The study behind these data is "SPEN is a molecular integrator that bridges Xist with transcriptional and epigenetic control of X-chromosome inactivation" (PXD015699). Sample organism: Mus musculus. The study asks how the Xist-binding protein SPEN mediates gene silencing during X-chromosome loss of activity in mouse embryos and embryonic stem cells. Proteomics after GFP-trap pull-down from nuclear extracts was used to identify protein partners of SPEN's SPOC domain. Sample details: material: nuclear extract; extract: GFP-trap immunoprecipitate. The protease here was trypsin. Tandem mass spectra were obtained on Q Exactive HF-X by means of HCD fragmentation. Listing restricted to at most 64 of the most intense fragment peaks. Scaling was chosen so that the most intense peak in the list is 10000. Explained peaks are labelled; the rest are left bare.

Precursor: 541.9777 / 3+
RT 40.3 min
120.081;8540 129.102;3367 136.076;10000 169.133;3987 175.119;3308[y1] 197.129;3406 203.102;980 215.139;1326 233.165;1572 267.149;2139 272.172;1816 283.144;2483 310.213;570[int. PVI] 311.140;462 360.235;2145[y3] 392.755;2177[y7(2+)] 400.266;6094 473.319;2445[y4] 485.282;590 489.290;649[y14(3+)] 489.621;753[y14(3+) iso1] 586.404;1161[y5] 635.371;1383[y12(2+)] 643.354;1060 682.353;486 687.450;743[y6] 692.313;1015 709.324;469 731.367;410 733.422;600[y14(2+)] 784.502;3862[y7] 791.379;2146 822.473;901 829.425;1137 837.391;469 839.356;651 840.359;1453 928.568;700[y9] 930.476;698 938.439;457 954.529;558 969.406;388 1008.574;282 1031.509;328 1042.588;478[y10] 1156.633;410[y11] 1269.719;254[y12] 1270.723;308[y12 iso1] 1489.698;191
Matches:
1) SAPVINNGSPTILGKR (near certain, 99%)
PTMs: none; Mass error: +0.5 ppm; Backbone bonds with an ion: 11 of 15; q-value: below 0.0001; Protein's organism: Mus musculus; Observed mass: 1622.911 Da